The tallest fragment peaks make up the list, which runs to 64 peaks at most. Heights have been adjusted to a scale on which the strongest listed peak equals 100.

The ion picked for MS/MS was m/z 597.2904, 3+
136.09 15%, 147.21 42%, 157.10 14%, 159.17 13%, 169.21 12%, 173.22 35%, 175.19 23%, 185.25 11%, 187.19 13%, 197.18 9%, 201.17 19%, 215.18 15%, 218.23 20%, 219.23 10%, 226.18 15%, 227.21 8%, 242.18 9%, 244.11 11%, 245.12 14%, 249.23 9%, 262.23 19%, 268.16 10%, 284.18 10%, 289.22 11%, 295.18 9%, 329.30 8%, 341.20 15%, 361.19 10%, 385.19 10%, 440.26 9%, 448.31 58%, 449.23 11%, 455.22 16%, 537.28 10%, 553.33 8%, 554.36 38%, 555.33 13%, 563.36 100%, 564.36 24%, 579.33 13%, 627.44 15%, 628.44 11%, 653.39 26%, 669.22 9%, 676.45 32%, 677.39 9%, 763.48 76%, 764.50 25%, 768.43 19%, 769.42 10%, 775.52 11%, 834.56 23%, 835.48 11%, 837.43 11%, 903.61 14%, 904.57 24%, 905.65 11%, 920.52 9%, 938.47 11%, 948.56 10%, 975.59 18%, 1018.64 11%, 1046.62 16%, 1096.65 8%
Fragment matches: y1 +R at 175.19, y2 +S at 262.23, y3 +V at 361.19, y4 +S at 448.31, y5 +D at 563.36, y6 +I at 676.45, y7 +S at 763.48, y8 +A at 834.56, b2 +VP at 197.18, b4 +QD at 440.26, b5 +N at 554.36, b6 +V at 653.39, b7 +D at 768.43, b5-NH3 at 537.28, b9-H2O at 938.47, a2 at 169.21, y4 isotope at 449.23, b5 isotope at 555.33, y5 isotope at 564.36, y6 isotope at 677.39, y7 isotope at 764.50, b7 isotope at 769.42, y8 isotope at 835.48
Potential peptides:
1) VPQDNVDSTASIDSVSR	firm, 99%
PTMs: none | Matched intensity: 51% | Bond coverage: 13 of 16 | Precursor neutral mass: 1788.849 Da | Order not shown by the fragments: V1-P2, Q3-D4, S8-T9

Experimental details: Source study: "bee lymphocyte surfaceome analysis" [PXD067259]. The sample derives from Apis mellifera. Recorded for this sample: material: hemocytes; extract: cell-surface tryptic shaving peptides. Proteins were digested with trypsin. The mass spectrometer used was Orbitrap Exploris 240, with HCD as the fragmentation method. Fragments were measured at unit resolution, so match them within 0.5 m/z.